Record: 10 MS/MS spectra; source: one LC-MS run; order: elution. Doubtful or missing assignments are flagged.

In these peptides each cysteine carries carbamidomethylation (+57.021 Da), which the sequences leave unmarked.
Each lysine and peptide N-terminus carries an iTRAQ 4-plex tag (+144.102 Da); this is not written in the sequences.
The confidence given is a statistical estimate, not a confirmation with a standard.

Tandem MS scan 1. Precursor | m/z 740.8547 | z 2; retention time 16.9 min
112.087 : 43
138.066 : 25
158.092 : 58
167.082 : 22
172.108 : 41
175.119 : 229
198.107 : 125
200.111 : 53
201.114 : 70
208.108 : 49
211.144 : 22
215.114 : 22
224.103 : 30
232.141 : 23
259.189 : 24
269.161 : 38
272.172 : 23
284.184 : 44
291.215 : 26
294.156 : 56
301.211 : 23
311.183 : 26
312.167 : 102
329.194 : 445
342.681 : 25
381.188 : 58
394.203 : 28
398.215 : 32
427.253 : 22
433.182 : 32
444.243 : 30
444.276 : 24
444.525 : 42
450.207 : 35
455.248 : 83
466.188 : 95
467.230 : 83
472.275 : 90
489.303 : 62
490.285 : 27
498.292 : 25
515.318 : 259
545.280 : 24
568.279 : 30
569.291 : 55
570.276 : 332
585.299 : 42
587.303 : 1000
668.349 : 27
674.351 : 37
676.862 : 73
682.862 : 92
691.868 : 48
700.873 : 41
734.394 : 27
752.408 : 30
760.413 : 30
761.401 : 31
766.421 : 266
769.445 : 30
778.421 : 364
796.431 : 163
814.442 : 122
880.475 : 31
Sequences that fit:
1. RGNDPLTSS[Phospho]PGR: high
Mods: phosphorylation on S9
Identified fragments:
112.09: R-NH3 immonium
158.09: y1-NH3
175.12: y1
211.14: PL internal
215.11: y2-NH3
232.14: y2
301.21: b1
311.18: y3-H2O
312.17: y3-NH3
329.19: y3
398.22: y4-H3PO4
444.28: a3
455.25: b3-NH3
472.28: b3
569.29: b4-H2O
570.28: b4-NH3
587.30: b4
691.87: precursor-H3PO4(2+)
796.43: y8-H3PO4
880.48: b7-H2O

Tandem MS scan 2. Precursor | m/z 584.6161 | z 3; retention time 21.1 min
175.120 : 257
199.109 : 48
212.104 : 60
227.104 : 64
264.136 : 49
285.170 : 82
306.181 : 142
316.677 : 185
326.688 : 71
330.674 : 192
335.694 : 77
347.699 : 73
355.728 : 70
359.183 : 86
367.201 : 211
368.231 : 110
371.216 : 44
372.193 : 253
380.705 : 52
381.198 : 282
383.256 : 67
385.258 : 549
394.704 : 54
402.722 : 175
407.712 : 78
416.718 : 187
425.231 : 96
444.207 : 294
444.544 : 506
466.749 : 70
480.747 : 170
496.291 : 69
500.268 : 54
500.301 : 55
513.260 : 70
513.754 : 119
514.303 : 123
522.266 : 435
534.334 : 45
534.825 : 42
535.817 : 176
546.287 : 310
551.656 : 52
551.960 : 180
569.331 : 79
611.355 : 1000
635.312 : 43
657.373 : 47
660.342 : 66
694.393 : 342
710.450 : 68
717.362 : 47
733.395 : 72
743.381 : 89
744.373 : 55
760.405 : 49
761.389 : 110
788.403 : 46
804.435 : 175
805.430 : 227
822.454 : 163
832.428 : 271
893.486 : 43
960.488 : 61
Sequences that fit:
1. RQACTAQT[Phospho]PEPLR: high
Mods: phosphorylation on T8
Identified fragments:
175.12: y1
199.11: PE-CO internal
227.10: PE internal
306.18: y5(2+)
330.67: b4(2+)
347.70: y6-H3PO4(2+)
368.23: y3-NH3
372.19: b5-H2O(2+)
381.20: b5(2+)
385.26: y3
407.71: b6-H2O(2+)
416.72: b6(2+)
480.75: b7(2+)
496.29: y4-H2O
514.30: y4
522.27: b8-H3PO4(2+)
551.96: precursor-H3PO4(3+)
611.36: y5
635.31: b10-H3PO4(2+)
660.34: b4
694.39: y6-H3PO4
733.40: a5
743.38: b5-H2O
744.37: b5-H2O iso1
761.39: b5
804.44: a6
822.45: y7-H3PO4
832.43: b6
893.49: y8-H3PO4
960.49: b7

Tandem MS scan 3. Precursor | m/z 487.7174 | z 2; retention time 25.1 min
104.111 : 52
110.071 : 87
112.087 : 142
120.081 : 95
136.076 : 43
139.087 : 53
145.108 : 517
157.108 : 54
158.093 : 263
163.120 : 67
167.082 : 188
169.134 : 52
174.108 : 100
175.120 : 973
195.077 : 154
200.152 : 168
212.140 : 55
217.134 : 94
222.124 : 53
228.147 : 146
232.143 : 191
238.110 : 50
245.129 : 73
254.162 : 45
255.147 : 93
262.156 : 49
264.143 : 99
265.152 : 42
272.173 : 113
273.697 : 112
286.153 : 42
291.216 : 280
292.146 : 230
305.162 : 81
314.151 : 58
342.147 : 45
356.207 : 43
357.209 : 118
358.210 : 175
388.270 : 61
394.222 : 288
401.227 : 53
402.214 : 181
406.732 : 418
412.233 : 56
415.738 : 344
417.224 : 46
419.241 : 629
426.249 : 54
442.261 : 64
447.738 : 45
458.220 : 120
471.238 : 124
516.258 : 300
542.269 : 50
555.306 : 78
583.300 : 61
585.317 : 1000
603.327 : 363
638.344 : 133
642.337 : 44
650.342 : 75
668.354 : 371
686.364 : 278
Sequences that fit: unidentified

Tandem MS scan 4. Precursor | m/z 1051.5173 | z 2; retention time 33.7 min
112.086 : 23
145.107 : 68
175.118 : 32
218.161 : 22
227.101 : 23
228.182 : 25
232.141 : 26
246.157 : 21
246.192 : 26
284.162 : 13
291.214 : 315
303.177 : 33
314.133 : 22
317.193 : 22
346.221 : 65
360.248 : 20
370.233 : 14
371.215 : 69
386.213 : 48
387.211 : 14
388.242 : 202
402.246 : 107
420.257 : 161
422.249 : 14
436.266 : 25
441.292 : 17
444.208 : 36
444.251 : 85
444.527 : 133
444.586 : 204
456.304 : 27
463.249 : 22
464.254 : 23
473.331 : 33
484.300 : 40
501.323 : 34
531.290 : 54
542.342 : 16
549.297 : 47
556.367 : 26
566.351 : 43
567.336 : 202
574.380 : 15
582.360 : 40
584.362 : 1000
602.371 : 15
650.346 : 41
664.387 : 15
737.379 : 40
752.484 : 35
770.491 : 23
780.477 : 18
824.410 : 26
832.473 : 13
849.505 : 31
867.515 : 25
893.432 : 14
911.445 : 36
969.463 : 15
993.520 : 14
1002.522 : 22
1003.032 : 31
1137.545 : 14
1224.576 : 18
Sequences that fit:
1. SRLT[Phospho]PVSPESSSTEEK: moderate
2. SRLTPVS[Phospho]PESSSTEEK: very low
Identified fragments for the leading candidate:
112.09: R-NH3 immonium
145.11: cleaved tag
227.10: PE internal
232.14: b1
284.16: PVS internal
291.21: y1
314.13: SPE internal
360.25: a2
370.23: b2-H2O
371.22: b2-NH3
388.24: b2
402.25: y2-H2O
420.26: y2
473.33: a3
484.30: b3-NH3
501.32: b3
531.29: y3-H2O
549.30: y3
584.36: b4-H3PO4
650.35: y4
737.38: y5
780.48: b6-H3PO4
824.41: y6
867.52: b7-H3PO4
893.43: y7-H2O
911.45: y7
1002.52: precursor-H3PO4(2+)
1003.03: precursor-H3PO4(2+) iso1
1137.55: y9
1224.58: y10

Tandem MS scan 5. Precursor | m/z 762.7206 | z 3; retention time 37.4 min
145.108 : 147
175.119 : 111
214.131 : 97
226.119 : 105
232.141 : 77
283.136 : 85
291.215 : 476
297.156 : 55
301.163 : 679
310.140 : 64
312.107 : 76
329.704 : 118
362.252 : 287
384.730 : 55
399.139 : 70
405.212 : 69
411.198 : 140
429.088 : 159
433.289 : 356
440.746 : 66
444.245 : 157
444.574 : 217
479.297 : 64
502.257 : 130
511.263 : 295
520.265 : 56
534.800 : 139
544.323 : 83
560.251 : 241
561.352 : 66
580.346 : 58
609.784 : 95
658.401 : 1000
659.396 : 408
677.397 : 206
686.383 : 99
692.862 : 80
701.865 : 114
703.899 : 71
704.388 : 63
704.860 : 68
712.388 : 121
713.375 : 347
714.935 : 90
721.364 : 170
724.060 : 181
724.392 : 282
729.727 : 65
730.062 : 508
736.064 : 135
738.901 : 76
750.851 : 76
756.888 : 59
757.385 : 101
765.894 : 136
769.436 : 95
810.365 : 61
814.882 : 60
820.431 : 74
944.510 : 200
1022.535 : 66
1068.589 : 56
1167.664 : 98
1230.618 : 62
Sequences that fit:
1. SS[Phospho]PSARPPDVPGQQPQAAK: high
2. S[Phospho]SPSARPPDVPGQQPQAAK: very low
Mods: phosphorylation on S2
Identified fragments for the leading candidate:
145.11: cleaved tag
226.12: QP internal
232.14: b1
283.14: PGQ internal
291.22: y1
297.16: PQA internal
301.16: b2-H3PO4
310.14: PPD internal
329.70: y5(2+)
362.25: y2
399.14: b2
411.20: PGQQ internal
433.29: y3
511.26: b9-H3PO4(2+)
534.80: y9(2+)
544.32: y4-NH3
560.25: b9(2+)
561.35: y4
609.78: b10(2+)
658.40: y5
659.40: y5 iso1
701.87: b13-H3PO4(2+)
712.39: b6-H3PO4
730.06: precursor-H3PO4(3+)
738.90: y13(2+)
750.85: b13(2+)
765.89: b14-H3PO4(2+)
769.44: y6-NH3
810.37: b6
814.88: b14(2+)
944.51: y17(2+)
1068.59: y9
1167.66: y10

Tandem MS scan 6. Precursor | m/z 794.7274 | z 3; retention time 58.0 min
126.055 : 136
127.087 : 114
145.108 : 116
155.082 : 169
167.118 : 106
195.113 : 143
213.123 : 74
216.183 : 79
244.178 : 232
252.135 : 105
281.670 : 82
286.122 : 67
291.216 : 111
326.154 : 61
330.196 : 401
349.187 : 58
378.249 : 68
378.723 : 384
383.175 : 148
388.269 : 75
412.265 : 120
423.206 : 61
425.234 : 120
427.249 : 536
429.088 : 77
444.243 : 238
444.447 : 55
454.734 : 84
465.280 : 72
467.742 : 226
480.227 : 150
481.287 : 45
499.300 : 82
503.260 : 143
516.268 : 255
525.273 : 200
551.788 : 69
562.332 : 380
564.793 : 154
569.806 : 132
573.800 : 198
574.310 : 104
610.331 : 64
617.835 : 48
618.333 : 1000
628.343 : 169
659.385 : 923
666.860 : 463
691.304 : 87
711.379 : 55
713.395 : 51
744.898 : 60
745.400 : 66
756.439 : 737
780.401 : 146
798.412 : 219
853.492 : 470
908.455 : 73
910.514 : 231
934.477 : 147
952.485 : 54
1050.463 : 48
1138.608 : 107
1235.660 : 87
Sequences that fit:
1. VPASETS[Phospho]PGPPPMGPPPPSSK: moderate
2. VPASET[Phospho]SPGPPPMGPPPPSSK: very low
Identified fragments for the leading candidate:
127.09: PG-CO internal
145.11: cleaved tag
155.08: PG internal
167.12: PP-CO internal
195.11: PP internal
216.18: a1
244.18: b1
252.14: PGP internal
281.67: y4(2+)
286.12: PMG internal
291.22: y1
326.15: PPM internal
330.20: y5(2+)
349.19: PGPP internal
378.25: y2
378.72: y6(2+)
383.18: PPMG internal
412.27: b3
423.21: PPPM internal
427.25: y7(2+)
465.28: y3
480.23: PPPMG internal
481.29: b4-H2O
499.30: b4
562.33: y4
569.81: y10(2+)
610.33: b5-H2O
618.33: y11(2+)
628.34: b5
659.39: y5
666.86: y12(2+)
711.38: b6-H2O
756.44: y6
798.41: b7-H3PO4
853.49: y7
910.51: y8
952.49: b9-H3PO4
1050.46: b9
1138.61: y10
1235.66: y11

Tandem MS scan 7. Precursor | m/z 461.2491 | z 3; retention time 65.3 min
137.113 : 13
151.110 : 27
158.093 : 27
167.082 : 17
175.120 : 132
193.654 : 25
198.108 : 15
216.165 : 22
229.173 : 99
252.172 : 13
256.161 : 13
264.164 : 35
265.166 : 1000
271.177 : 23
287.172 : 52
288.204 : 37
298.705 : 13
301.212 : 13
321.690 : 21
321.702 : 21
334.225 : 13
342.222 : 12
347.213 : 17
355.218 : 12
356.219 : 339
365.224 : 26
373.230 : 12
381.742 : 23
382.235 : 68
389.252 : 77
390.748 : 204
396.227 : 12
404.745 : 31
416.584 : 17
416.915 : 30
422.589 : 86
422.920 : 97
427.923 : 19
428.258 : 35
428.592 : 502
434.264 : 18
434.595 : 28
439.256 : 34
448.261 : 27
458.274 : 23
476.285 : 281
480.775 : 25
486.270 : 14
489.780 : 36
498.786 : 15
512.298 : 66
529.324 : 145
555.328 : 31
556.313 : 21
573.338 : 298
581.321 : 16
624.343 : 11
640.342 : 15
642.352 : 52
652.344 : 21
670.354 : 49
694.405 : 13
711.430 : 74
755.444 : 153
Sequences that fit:
1. RIDIS[Phospho]PSTLR: very high
Mods: phosphorylation on S5
Identified fragments:
151.11: b1(2+)
158.09: y1-NH3
175.12: y1
256.16: b3-H2O(2+)
265.17: b3(2+)
271.18: y2-NH3
287.17: y5(2+)
288.20: y2
301.21: b1
356.22: b5-H3PO4(2+)
389.25: y3
404.75: b6-H3PO4(2+)
428.59: precursor-H3PO4(3+)
448.26: b7-H3PO4(2+)
458.27: y4-H2O
476.29: y4
498.79: b8-H3PO4(2+)
512.30: b3-NH3
529.32: b3
555.33: y5-H2O
556.31: y5-NH3
573.34: y5
711.43: b5-H3PO4
755.44: y7-H3PO4

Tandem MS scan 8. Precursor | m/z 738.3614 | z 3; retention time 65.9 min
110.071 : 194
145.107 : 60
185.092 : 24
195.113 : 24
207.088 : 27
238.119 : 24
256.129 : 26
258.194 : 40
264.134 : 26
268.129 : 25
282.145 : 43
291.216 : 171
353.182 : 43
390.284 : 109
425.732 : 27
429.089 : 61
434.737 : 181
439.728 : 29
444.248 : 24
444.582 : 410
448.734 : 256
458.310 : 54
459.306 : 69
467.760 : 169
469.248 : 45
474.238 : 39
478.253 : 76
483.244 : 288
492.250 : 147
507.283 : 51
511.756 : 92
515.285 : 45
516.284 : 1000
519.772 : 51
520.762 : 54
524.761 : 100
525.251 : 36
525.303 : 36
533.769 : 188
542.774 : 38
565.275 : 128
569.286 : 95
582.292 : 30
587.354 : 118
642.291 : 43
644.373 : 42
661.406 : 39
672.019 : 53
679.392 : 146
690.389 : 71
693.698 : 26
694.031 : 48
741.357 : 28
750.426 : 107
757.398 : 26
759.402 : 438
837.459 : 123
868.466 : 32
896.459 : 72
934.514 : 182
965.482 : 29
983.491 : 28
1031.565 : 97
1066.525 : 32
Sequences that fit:
1. LSLEGDHSTPPSAYGS[Phospho]VK: very high
Mods: phosphorylation on S16
Identified fragments:
110.07: H immonium
145.11: cleaved tag
185.09: PS internal
195.11: PP internal
238.12: PSA-H2O internal
256.13: PSA internal
258.19: b1
264.13: PPS-H2O internal
282.15: PPS internal
291.22: y1
353.18: PPSA internal
390.28: y2
439.73: b7-H2O(2+)
448.73: b7(2+)
458.31: b3
459.31: y3-H3PO4
467.76: y8-H3PO4(2+)
483.24: b8-H2O(2+)
492.25: b8(2+)
516.28: y9-H3PO4(2+)
533.77: b9-H2O(2+)
542.77: b9(2+)
565.28: y9(2+)
582.29: b10-H2O(2+)
587.35: b4
644.37: b5
679.39: y5-H3PO4
750.43: y6-H3PO4
759.40: b6
837.46: y7-H3PO4
868.47: a7
896.46: b7
934.51: y8-H3PO4
965.48: b8-H2O
983.49: b8
1031.57: y9-H3PO4
1066.53: b9-H2O

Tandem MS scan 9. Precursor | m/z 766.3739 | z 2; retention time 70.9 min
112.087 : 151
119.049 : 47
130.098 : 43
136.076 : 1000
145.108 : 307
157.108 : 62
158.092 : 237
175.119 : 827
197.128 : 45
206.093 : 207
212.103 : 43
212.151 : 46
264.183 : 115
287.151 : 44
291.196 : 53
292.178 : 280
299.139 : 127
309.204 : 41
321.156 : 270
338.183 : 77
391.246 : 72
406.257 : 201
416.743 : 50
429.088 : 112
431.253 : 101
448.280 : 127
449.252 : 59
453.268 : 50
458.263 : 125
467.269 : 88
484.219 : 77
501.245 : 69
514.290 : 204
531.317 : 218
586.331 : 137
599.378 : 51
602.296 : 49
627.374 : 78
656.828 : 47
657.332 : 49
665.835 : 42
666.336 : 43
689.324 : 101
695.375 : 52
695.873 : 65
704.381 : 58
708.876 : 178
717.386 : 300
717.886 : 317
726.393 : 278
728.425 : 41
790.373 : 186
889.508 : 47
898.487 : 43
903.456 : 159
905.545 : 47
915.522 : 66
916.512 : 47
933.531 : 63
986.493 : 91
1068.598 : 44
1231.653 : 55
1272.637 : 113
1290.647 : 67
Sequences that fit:
1. FRT[Phospho]ITSTYYR: very high
Mods: phosphorylation on T3
Identified fragments:
112.09: R-NH3 immonium
136.08: Y immonium
145.11: cleaved tag
157.11: y1-H2O
158.09: y1-NH3
175.12: y1
264.18: a1
292.18: b1
321.16: y2-NH3
338.18: y2
416.74: b6-H3PO4(2+)
431.25: b2-NH3
448.28: b2
467.27: b7-H3PO4(2+)
484.22: y3-NH3
501.25: y3
531.32: b3-H3PO4
602.30: y4
689.32: y5
717.39: precursor-H3PO4(2+)
717.89: precursor-H3PO4(2+) iso1
790.37: y6
903.46: y7
933.53: b7-H3PO4
986.49: y8-H3PO4

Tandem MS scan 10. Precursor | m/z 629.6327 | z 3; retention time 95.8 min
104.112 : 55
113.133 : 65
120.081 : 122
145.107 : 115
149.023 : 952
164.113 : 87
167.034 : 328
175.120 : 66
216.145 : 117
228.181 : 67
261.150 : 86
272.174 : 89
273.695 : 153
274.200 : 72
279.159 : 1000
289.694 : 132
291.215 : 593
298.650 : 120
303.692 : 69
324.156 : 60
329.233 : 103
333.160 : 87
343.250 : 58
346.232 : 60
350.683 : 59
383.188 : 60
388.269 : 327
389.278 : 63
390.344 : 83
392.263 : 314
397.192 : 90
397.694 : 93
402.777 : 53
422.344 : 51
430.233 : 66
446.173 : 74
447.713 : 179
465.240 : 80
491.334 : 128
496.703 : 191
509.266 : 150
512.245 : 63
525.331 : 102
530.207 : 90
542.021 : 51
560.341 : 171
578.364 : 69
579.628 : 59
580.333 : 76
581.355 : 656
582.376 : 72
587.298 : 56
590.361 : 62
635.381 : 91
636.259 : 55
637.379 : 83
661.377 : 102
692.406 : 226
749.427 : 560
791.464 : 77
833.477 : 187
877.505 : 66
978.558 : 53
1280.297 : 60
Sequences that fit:
1. ASS[Phospho]HSSQTQGGGSVTK: low
2. ASSHS[Phospho]SQTQGGGSVTK: very low
3. AS[Phospho]SHSSQTQGGGSVTK: very low
Identified fragments for the leading candidate:
145.11: cleaved tag
216.15: b1
289.69: y4(2+)
291.22: y1
298.65: b5-H3PO4(2+)
392.26: y2
430.23: y8-H2O(2+)
446.17: b7-H2O(2+)
491.33: y3
496.70: b8-H2O(2+)
509.27: b4-H3PO4
560.34: y4-H2O
578.36: y4
635.38: y5
692.41: y6
749.43: y7
877.51: y8
978.56: y9

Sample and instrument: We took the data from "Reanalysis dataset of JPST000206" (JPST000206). The origin of the sample is Homo sapiens. Recorded for this sample: strain: HCT116; material: cells; extract: IMAC phosphopeptide enrichment; itraq mix: metastatic clone (116, 117) and non-metastatic parent clone (114, 115). Proteolysis: trypsin. Tandem mass spectra were obtained on LTQ Orbitrap Velos.